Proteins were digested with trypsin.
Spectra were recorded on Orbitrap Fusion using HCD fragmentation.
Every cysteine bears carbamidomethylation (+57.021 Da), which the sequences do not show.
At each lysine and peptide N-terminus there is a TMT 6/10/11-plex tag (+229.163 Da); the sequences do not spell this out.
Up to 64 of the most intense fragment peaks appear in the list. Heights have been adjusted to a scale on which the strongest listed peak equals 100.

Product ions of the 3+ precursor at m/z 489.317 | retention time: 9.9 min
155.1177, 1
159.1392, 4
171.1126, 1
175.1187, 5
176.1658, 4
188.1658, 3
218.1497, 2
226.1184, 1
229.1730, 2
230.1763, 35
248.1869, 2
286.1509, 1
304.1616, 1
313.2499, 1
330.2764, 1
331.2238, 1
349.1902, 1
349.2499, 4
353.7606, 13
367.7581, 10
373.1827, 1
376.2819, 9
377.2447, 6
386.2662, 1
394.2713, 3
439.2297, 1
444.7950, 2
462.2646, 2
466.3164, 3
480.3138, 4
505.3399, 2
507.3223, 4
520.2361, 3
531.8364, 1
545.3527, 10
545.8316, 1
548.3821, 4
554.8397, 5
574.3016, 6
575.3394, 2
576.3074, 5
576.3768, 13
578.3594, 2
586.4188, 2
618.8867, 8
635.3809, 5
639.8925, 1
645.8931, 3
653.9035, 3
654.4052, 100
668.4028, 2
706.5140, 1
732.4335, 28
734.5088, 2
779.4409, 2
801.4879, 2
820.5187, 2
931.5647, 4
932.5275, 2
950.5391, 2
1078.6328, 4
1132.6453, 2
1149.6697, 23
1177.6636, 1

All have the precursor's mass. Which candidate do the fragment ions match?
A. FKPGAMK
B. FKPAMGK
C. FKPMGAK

A.

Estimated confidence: 0.99
Explained peaks:
  349.2499 a1
  367.7581 b2 2+
  376.2819 y1
  377.2447 b1
  444.7950 b4 2+
  480.3138 b5 2+
  507.3223 y2
  545.3527 y6 2+
  545.8316 b6 2+
  578.3594 y3
  635.3809 y4
  706.5140 a2
  732.4335 y5
  734.5088 b2